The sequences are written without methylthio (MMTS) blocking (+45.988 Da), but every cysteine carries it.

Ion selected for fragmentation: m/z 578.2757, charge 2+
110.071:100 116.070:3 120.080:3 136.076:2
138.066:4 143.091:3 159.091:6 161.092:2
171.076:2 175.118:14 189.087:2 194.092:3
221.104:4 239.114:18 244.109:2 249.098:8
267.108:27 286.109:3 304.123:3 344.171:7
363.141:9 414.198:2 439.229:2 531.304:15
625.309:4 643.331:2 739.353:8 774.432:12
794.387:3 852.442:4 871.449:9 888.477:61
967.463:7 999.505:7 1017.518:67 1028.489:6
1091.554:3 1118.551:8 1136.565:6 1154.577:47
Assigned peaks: {"y1": 175.118, "y5": 739.353, "y7": 967.463, "imm. W": 159.091, "y6": 852.442, "y4": 625.309, "y3": 439.229, "a2": 161.092, "b2-H2O": 171.076, "imm. Y": 136.076, "b2": 189.087}
Suggested sequence: STDLNWYTR (prob. 90%)
Mods: none
Elemental formula: C51H74N14O17
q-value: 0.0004
Source protein: Ubiquinone biosynthesis protein (Coq9, A0AAD8D579)
Location: 230-238
Measured neutral mass: 1154.537 Da
Order not shown by the fragments: S1-T2, Y7-T8

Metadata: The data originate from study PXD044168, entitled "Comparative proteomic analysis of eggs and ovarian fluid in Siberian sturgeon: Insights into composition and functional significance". Biological source: Acipenser baerii. Protease used: trypsin. The mass spectrometer was Orbitrap Exploris 480.